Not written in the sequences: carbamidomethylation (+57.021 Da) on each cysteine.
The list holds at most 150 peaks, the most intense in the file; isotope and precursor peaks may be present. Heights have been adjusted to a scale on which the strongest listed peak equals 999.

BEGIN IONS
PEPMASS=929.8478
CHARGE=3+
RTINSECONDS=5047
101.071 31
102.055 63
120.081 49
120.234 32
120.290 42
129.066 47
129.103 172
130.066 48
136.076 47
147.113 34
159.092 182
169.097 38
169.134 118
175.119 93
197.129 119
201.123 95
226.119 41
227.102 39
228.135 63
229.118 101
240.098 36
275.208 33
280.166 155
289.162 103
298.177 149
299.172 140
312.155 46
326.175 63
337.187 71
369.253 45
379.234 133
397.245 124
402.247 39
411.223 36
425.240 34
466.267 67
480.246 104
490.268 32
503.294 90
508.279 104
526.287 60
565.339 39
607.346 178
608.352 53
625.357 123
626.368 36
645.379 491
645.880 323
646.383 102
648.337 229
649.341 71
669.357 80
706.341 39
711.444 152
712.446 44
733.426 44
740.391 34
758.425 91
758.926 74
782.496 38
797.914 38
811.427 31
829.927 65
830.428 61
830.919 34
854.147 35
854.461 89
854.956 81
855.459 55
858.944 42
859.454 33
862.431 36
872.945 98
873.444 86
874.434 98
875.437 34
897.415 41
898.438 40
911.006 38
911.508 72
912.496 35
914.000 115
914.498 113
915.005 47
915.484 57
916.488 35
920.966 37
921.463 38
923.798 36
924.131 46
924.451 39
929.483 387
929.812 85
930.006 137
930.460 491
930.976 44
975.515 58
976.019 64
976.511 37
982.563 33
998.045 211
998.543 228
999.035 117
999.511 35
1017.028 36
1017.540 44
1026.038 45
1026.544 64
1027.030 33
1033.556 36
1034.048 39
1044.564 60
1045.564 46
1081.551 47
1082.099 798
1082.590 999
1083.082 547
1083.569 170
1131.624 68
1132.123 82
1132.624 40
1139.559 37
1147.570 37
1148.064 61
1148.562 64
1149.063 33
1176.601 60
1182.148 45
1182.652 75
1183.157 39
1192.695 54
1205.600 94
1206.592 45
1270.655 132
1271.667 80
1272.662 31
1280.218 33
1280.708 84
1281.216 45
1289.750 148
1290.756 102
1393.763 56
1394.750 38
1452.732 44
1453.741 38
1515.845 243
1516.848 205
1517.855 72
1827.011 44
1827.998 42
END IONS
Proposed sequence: VEPVTVPAPAPVDPEPPLAEAPPLEKK - 99%
PTMs: none; Calculated mass: 2786.5106 Da; Precursor mass error: +3.9 ppm; Intensity explained: 44%; Measured neutral mass: 2786.522 Da
Fragment ions: y21^2 (1082.099); y12^2 (645.379); y12^2 iso1 (645.880); y14 (1515.845); y19^2 iso1 (998.543); y19^2 (998.045); y14 iso1 (1516.848); b6-18 (607.346); y1-18 (129.103); y6 (711.444); a3 (298.177); y12 (1289.750); int. PPLA (379.234); a4 (397.245); b6 (625.357); int. PV (197.129); int. PV-28 (169.134); y17^2 (914.000); y17^2 iso1 (914.498); b5-18 (508.279); int. PAPVD (480.246); y12 iso1 (1290.756); y12^2 iso2 (646.383); b2 (229.118); a2 (201.123); y14^2 (758.425); y22^2 iso1 (1132.123); y23^2 iso1 (1182.652); y14^2 iso1 (758.926); y14 iso2 (1517.855); int. PAPA (337.187); y22^2 (1131.624); b3 (326.175); imm. E (102.055); b5 (526.287); y11 (1192.695); b6-18 iso1 (608.352); y17^2 iso2 (915.005); int. PVD (312.155); y23^2 (1182.148); y6 iso1 (712.446); y22^2 iso2 (1132.624); y23^2 iso2 (1183.157); int. PPLEK (565.339); int. EP (227.102); int. PA (169.097); y20^2 (1033.556); int. PLAE (411.223); y1 (147.113); b4 (425.240); y25^2 (1280.218); y2 (275.208); y9 (982.563)

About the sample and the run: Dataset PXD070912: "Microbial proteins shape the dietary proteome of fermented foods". The sample: material: tempeh; extract: SDS lysate, S-Trap tryptic peptides. Proteins were cut into peptides with trypsin. Fragmentation was carried out by HCD, with Orbitrap Exploris 480 as the instrument.